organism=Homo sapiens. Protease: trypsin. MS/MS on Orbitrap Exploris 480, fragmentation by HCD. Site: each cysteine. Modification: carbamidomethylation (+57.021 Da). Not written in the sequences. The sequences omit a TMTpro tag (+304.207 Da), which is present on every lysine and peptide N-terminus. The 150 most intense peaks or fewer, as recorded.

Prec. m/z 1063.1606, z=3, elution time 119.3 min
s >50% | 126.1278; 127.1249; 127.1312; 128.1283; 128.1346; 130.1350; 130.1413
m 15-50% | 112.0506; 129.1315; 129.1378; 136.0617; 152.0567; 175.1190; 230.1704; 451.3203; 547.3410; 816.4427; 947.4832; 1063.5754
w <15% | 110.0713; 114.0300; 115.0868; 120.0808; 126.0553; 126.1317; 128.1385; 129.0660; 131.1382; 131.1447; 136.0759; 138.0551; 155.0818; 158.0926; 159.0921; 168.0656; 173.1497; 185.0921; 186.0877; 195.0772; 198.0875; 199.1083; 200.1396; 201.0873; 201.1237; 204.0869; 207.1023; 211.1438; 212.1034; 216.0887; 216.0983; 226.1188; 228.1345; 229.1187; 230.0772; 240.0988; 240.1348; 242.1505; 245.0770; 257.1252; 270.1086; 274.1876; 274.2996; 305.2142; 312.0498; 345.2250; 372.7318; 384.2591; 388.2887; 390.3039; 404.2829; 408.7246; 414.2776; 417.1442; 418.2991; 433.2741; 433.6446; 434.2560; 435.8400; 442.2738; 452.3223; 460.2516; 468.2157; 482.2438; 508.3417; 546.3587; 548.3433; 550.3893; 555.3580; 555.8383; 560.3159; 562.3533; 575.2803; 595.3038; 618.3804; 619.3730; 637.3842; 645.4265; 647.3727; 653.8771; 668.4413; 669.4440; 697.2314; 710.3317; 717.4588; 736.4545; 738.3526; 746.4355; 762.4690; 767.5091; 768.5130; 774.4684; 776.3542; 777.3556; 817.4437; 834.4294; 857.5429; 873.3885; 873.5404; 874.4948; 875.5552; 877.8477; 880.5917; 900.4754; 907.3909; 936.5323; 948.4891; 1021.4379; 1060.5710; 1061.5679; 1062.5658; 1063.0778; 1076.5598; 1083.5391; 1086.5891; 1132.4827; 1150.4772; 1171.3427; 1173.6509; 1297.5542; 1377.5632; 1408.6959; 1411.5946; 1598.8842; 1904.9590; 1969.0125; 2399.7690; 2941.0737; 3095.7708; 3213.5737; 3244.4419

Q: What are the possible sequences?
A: {"IEPGDMLLQVNDM[Oxidation]NFENMSNDDAVR": 0.99}

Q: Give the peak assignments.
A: 120.08 = imm(F), 126.13 = tag reporter, 126.13 = tag reporter, 127.12 = tag reporter, 127.13 = tag reporter, 128.13 = tag reporter, 128.13 = tag reporter, 128.14 = tag reporter, 129.13 = tag reporter, 129.14 = tag reporter, 130.14 = tag reporter, 130.14 = tag reporter, 131.14 = tag reporter, 131.14 = tag reporter, 158.09 = y1-NH3, 175.12 = y1, 270.11 = internal-PGD, 274.19 = y2, 305.21 = cleaved tag, 345.23 = y3, 390.30 = a1, 418.30 = b1, 460.25 = y4, 547.34 = b2, 548.34 = b2 isotope, 575.28 = y5, 776.35 = y7, 777.36 = y7 isotope, 816.44 = b5, 817.44 = b5 isotope, 907.39 = y8, 947.48 = b6, 948.49 = b6 isotope, 1021.44 = y9, 1060.57 = b7, 1061.57 = b7 isotope, 1150.48 = y10, 1173.65 = b8, 1297.55 = y11, 1411.59 = y12

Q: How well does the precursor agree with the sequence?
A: That is an error of +0.2 ppm, since the calculated m/z is 1063.1604.

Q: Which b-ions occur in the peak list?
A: b1, b2, b5, b6, b7 and b8.